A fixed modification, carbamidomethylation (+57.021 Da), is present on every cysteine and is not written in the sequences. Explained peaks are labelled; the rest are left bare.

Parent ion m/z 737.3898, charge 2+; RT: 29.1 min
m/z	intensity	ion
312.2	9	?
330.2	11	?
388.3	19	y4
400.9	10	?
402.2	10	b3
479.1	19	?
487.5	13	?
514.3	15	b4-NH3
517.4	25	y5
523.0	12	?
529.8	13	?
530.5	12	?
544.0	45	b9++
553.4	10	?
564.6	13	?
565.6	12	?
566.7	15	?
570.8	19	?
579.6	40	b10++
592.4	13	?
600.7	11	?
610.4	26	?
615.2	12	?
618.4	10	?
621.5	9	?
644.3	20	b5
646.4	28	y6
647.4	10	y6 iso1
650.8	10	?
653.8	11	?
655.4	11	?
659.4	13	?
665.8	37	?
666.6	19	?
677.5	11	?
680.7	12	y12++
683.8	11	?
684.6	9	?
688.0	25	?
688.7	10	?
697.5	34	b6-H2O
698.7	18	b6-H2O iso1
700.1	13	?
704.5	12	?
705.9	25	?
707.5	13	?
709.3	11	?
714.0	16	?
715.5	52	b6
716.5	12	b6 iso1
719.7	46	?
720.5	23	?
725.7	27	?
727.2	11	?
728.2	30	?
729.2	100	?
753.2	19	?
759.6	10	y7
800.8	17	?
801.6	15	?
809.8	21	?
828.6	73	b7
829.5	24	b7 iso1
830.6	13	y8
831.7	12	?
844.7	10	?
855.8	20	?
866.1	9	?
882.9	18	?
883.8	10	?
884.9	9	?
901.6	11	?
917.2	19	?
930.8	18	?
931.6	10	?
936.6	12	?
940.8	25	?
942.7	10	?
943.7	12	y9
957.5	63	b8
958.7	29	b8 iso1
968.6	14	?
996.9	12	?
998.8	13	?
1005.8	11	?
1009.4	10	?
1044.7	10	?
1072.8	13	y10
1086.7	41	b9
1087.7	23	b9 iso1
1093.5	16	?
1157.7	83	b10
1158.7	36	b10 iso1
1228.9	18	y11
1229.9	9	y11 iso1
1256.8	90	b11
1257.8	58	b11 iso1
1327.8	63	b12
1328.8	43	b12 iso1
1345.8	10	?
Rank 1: NMRELAIEEAVAK
Certainty: 99%
Backbone bonds with an ion: 12 of 12 | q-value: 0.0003 | Protein's organism: Bacillus subtilis | Measured neutral mass: 1472.765 Da | Termini: one end was not made by the enzyme

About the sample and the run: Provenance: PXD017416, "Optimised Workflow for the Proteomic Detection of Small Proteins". The biological source of the sample is Bacillus subtilis subsp. subtilis str. 168. The protein sample was treated with trypsin for digestion. Method used for fragmentation: CID. Fragments were measured at unit resolution, so match them within 0.5 m/z.